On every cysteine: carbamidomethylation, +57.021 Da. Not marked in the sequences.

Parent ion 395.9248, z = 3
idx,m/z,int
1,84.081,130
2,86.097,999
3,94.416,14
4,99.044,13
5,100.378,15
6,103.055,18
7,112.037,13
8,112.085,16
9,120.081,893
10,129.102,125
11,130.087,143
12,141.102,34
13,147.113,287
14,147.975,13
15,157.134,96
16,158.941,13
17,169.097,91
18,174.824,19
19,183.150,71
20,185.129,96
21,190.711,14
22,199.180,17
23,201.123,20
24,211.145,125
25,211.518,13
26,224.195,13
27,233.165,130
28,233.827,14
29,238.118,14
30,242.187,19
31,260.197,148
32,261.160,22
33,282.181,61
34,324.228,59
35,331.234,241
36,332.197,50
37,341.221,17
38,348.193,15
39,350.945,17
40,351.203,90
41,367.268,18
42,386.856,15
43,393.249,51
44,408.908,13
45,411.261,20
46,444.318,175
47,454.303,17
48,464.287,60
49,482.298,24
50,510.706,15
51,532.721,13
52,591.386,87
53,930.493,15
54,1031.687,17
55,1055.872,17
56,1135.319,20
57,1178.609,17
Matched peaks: 147.11 y1 +K | 260.20 y2 +L | 331.23 y3 +A | 444.32 y4 +I | 591.39 y5 +F | 169.10 b2 +AP | 282.18 b3 +L | 482.30 b5 +IS | 129.10 y1-H2O | 130.09 y1-NH3 | 242.19 y2-H2O | 464.29 b5-H2O | 141.10 a2 | 454.30 a5 | 157.13 IA-CO internal | 183.15 PL-CO internal | 185.13 IA internal | 201.12 IS internal | 211.15 PL internal | 233.17 LF-CO internal | 261.16 LF internal | 324.23 PLI internal | 332.20 FIA internal | 348.19 SLF internal | 411.26 PLIS internal | 84.08 immonium K-NH3 | 86.10 immonium L/I | 120.08 immonium F
Proposed peptides:
1. APLISLFIALK | 99%
Theoretical neutral mass: 1184.7533 Da | Explained intensity: 88% | Cleavages seen: 8 of 10 | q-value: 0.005 | Measured neutral mass: 1184.753 Da | Order not shown by the fragments: A1-P2, I4-S5

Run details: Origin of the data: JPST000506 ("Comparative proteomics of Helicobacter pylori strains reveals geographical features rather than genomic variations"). The sample: organism: Helicobacter pylori. Digestion enzyme: trypsin.